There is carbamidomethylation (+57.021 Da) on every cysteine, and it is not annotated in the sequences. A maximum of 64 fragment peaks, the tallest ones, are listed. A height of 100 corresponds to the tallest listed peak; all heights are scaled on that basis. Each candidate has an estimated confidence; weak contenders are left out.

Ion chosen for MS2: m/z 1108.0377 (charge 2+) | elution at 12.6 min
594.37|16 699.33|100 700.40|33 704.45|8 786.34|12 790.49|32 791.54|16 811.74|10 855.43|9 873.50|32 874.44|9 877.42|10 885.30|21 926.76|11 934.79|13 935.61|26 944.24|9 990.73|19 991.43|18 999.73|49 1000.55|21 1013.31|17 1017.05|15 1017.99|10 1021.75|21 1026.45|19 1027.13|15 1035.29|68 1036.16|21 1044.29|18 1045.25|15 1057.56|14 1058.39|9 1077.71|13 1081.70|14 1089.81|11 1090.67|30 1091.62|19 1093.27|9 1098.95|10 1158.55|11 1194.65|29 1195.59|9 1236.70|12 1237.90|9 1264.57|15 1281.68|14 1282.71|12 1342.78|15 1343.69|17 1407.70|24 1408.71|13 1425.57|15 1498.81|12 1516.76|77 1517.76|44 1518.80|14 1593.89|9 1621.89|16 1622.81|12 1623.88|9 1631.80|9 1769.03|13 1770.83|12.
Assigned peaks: 699.33 -> b7, 1516.76 -> y15, 1035.29 -> b21++ or y20-H2O++, 999.73 -> b20++, 1517.76 -> y15 isotope, 700.40 -> b7 isotope, 790.49 -> y7, 873.50 -> b9, 1194.65 -> b12, 1407.70 -> b15-H2O, 1021.75 -> y10, 1044.29 -> y20++, 1621.89 -> b17, 791.54 -> y7 isotope, 594.37 -> y5, 1264.57 -> b13-NH3, 1342.78 -> y13, 1425.57 -> b15, 1057.56 -> b11, 1281.68 -> b13, 934.79 -> y9, 1769.03 -> b18, 1498.81 -> y15-H2O, 786.34 -> b8, 1622.81 -> b17 isotope, 1282.71 -> b13 isotope, 1158.55 -> y11, 877.42 -> y8, 1098.95 -> precursor-H2O++, 1195.59 -> b12 isotope, 1058.39 -> b11 isotope, 855.43 -> b9-H2O, 874.44 -> b9 isotope, 1631.80 -> y16
Best hit: AGRGEIDSSPSHSGSPVFTQAK
Est. probability: 99%
Formula: C93H147N29O34 | Intensity explained: 64% | Observed mass: 2214.061 Da

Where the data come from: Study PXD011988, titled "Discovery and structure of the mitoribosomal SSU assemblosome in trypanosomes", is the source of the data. The sample was taken from Trypanosoma brucei brucei TREU927. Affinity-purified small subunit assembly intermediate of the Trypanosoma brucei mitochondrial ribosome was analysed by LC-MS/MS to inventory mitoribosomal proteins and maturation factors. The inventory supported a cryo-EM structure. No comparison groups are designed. Sample conditions: strain: TREU927; material: affinity-purified mitoribosomal small subunit assembly intermediate. The peptides result from digestion with trypsin. These spectra were measured on LTQ Orbitrap Elite. Fragment m/z values are accurate only to about 0.5.